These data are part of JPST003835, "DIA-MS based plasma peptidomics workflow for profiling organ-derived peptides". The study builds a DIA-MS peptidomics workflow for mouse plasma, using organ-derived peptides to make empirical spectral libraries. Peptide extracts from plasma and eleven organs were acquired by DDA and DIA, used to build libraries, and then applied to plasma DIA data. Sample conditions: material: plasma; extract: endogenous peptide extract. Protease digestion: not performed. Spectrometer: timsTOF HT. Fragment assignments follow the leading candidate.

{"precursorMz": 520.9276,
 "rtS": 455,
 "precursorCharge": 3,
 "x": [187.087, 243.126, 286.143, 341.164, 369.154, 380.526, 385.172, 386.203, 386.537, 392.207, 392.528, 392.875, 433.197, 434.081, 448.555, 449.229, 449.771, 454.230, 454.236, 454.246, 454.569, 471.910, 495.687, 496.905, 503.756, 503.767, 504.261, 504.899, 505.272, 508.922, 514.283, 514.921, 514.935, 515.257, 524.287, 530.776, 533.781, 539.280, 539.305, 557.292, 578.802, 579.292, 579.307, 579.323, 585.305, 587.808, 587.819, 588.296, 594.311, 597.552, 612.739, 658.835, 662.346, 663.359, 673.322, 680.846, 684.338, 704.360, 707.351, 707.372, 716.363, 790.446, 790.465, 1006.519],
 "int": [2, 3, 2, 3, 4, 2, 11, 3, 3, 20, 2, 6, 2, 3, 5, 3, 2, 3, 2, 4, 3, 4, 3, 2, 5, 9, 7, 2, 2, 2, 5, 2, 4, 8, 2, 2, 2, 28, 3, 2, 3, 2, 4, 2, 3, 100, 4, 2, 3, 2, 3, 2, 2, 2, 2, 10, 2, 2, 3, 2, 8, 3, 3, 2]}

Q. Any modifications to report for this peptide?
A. The answer is no.

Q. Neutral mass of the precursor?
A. The calculation (m/z − 1.00728) × 3 returns 1559.761 Da.

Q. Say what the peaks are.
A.
| m/z | ion |
|---|---|
| 433.197 | y3 +REE |
| 662.346 | y5 +TK |
| 790.446 | y6 +K |
| 1006.519 | y8 +TD |
| 503.767 | y8++ |
| 539.280 | y9++ +A |
| 587.808 | y10++ +P |
| 392.207 | y10+++ |
| 680.846 | y11++ +W |
| 454.236 | y11+++ |
| 716.363 | y12++ +A |
| 707.351 | b12++ |
| 530.776 | y9-NH3++ |
| 578.802 | y10-H2O++ |
| 579.292 | y10-NH3++ |
| 369.154 | b3-H2O |
| 514.921 | precursor-H2O+++ |
| 515.257 | precursor-NH3+++ |
| 385.172 | internal-PATD |
| 579.307 | y10-H2O++ isotope |

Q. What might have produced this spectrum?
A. EAWPATDKTKREE
Certainty: 0.99